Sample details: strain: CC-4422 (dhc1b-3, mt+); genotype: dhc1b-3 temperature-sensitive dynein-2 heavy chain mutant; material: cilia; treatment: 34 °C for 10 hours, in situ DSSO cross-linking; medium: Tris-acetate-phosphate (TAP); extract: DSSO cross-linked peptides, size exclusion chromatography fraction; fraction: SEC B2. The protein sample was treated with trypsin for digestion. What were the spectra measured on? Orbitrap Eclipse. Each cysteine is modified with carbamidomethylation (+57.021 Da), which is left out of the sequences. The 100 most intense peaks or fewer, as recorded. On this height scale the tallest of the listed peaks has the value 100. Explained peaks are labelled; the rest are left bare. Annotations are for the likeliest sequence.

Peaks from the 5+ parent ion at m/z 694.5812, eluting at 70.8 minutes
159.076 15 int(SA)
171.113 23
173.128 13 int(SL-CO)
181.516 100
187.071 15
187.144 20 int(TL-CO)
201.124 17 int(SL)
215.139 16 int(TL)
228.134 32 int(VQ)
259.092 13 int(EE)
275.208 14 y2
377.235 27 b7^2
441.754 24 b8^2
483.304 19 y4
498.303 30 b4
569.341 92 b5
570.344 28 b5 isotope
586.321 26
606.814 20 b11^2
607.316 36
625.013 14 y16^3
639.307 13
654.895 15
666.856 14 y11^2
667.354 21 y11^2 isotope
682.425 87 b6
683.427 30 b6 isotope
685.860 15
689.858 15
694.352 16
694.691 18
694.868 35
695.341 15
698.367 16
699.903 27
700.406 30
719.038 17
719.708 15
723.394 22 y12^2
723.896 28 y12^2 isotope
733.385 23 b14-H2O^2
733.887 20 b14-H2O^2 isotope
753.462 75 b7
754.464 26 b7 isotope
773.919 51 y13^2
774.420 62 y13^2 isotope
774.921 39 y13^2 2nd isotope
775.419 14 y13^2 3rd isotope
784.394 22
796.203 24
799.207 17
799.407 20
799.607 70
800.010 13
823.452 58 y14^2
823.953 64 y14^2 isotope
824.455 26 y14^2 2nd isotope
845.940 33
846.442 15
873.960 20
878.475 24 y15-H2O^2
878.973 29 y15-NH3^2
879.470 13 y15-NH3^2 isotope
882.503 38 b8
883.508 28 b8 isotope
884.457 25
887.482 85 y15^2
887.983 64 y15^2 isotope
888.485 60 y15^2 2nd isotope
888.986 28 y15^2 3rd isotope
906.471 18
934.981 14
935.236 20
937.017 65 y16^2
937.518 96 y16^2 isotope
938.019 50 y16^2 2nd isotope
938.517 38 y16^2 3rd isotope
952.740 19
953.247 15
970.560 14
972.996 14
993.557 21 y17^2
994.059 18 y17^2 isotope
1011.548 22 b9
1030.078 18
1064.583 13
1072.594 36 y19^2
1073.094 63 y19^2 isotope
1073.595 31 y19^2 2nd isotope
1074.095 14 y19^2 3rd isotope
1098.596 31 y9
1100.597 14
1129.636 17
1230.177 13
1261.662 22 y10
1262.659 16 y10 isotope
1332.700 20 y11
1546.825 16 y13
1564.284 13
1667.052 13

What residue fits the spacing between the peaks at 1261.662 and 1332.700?
The step is 71.038; alanine (A) has residue mass 71.037 and matches it.

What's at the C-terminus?
Lysine, symbol K.

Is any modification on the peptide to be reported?
Nope.

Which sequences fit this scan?
1. RLVEALAEENSLSAIVQVTLAYEELMLAHKK 0.99

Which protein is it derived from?
Uncharacterized protein (CHLRE_16g680000v5, A8J3U9), residues 123 to 153.

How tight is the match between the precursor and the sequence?
0.0 ppm, based on a calculated m/z of 694.5812.

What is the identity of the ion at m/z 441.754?
Peak at m/z 441.754, assigned b8^2: the first 8 residues (RLVEALAE), charge 2+.

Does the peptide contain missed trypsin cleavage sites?
2, after R1 and K30.